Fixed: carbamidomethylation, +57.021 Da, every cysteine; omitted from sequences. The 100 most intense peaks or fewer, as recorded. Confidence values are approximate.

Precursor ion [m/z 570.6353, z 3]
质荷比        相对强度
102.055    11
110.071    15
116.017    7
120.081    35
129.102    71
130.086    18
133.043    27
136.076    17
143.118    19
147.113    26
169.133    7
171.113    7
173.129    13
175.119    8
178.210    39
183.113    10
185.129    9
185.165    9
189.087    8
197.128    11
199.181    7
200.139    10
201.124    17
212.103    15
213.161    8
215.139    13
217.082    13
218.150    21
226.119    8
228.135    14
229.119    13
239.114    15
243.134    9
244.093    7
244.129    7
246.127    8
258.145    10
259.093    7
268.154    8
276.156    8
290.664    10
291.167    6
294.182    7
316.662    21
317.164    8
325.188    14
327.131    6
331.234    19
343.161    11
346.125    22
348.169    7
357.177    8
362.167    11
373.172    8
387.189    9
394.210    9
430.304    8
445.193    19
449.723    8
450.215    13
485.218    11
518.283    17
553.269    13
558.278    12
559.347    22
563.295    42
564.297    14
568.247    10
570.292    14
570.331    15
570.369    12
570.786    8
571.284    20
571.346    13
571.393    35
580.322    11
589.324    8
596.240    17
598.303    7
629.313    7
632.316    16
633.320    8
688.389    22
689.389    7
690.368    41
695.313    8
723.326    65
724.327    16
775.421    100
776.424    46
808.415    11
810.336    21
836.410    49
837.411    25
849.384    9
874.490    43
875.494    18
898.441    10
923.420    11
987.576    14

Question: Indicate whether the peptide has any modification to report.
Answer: Modifications to report: none.

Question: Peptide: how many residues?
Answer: Residue count: 15.

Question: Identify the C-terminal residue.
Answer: Lysine (K)

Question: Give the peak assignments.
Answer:
147.113	y(1)
218.150	y(2)
331.234	y(3)
430.304	y(4)
559.347	y(5)
688.389	y(6)
775.421	y(7)
874.490	y(8)
987.576	y(9)
239.114	b(2)
450.215	b(4)
563.295	b(5)
723.326	b(6)
362.167	b(6)(2+)
836.410	b(7)
129.102	y(1)-18
130.086	y(1)-17
200.139	y(2)-18
201.124	y(2)-17
808.415	a(7)
325.188	internal PNI
346.125	internal SEE
445.193	internal VSEE
485.218	internal PNIC
598.303	internal PNICI
102.055	imm E
110.071	imm H
133.043	imm C(cam)
564.297	b(5) iso1
689.389	y(6) iso1
724.327	b(6) iso1
776.424	y(7) iso1
837.411	b(7) iso1
875.494	y(8) iso1

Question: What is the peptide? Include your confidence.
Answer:
1. THPNICIVSEEVLAK (firm)